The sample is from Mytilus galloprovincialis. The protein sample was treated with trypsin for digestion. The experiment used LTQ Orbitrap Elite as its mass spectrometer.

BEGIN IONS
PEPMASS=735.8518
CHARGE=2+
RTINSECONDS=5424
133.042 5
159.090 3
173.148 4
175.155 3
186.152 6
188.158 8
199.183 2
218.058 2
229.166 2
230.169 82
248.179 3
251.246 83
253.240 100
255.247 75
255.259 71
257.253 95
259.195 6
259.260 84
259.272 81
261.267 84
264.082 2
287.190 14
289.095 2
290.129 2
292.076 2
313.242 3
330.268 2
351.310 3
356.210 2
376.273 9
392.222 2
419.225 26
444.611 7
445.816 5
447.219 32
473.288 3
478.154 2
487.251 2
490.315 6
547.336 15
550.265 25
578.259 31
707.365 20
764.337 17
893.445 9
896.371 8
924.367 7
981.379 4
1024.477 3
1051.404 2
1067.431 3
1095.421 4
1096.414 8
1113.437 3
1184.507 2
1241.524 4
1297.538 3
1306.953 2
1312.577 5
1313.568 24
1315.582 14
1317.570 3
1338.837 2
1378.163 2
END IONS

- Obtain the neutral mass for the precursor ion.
  1469.689 Da = 2 × (m/z − 1.00728).

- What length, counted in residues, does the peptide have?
  8 residues long.

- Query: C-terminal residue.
  Residue: lysine (K).

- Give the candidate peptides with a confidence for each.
  [TMT6plex]-GC[Carbamidomethyl]MWC[Carbamidomethyl]GNK[TMT6plex] (0.99)

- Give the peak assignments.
  * 133.042 = immonium C(cam)
* 159.090 = immonium W
* 230.169 = cleaved tag
* 259.195 = a1
* 287.190 = b1
* 376.273 = y1
* 419.225 = a2
* 447.219 = b2
* 473.288 = y2-NH3
* 478.154 = int(C[Carbamidomethyl]MW)
* 490.315 = y2
* 547.336 = y3
* 550.265 = a3
* 578.259 = b3
* 707.365 = y4
* 764.337 = b4
* 893.445 = y5
* 896.371 = a5
* 924.367 = b5
* 981.379 = b6
* 1024.477 = y6
* 1067.431 = a7
* 1095.421 = b7
* 1184.507 = y7